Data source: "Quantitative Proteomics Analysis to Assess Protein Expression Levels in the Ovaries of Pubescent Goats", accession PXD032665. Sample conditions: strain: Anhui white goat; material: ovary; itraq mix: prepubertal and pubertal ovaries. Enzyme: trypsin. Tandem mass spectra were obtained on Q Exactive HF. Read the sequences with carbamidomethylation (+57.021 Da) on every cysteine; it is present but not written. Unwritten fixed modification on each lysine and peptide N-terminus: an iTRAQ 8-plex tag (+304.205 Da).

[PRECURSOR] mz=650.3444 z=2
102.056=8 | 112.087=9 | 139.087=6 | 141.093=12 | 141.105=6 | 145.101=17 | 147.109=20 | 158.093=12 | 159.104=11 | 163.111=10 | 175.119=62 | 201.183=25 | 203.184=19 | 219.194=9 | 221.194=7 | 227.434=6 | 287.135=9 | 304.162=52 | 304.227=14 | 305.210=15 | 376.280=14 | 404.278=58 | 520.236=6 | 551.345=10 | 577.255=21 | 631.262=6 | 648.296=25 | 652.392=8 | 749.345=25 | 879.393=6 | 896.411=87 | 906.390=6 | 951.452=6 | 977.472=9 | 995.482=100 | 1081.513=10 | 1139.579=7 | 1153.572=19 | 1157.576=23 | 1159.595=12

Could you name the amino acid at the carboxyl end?
Arginine, symbol R.

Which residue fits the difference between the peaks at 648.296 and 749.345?
The separation is 101.049, consistent with threonine (T) at residue mass 101.048.

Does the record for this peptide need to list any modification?
Nope.

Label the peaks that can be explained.
175.119 (y1), 304.162 (y2), 520.236 (y4), 577.255 (y5), 648.296 (y6), 749.345 (y7), 896.411 (y8), 404.278 (b1), 551.345 (b2), 652.392 (b3), 158.093 (y1-17), 287.135 (y2-17), 631.262 (y6-17), 879.393 (y8-17), 102.056 (E immonium), 112.087 (R-17 immonium)

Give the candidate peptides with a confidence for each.
VFTAGSEER - 0.99

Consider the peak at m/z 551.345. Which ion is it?
m/z: 551.345 | Ion: b2 | Description: the first 2 residues (VF), charge 1+